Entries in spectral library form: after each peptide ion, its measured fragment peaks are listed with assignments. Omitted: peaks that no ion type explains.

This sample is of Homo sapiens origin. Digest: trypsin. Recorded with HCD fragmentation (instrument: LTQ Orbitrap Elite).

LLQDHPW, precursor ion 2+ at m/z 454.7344
101.071 8 imm(Q)
110.071 27 imm(H)
159.092 3 imm(W)
199.181 100 a2
205.098 6 y1
225.099 6 int. DH-CO
227.176 16 b2
235.119 8 int. HP
242.151 3 int. LQ
244.094 3 int. QD
253.093 11 int. DH
302.150 100 y2
341.652 2 y5++
357.178 4 int. LQD
381.152 53 int. QDH
398.193 4 y6++
421.199 10 y3-H2O
439.209 18 y3
478.206 3 int. QDHP
494.237 22 int. LQDH
554.236 19 y4
579.328 5 a5
607.321 2 b5
664.285 23 y5-H2O
665.270 25 y5-NH3
682.295 68 y5
777.370 3 y6-H2O
795.379 63 y6
Confidence: 99%

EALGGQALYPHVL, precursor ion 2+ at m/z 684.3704
101.071 9 imm(Q)
102.055 10 a1
110.071 7 imm(H)
136.076 6 imm(Y)
157.134 6 int. AL-CO
171.113 8 int. LG
173.092 48 a2
183.076 16 b2-H2O
185.128 5 int. AL
186.087 5 int. GQ
201.087 80 b2
207.125 8 int. PH-CO
235.119 60 int. PH
237.135 13 int. HV
243.109 14 int. GGQ
257.125 5 int. GQA
296.160 12 b3-H2O
314.145 11 int. GGQA
314.173 5 b3
334.188 19 int. PHV
353.182 10 b4-H2O
356.193 7 int. LGGQ
368.229 30 y3
398.182 9 int. YPH
410.203 8 b5-H2O
465.282 100 y4
497.253 7 int. YPHV
538.262 5 b6-H2O
609.298 10 b7-H2O
628.347 27 y5
741.427 10 y6
812.468 20 y7
997.547 9 y9
1054.568 34 y10
1167.651 9 y11
Confidence: 99%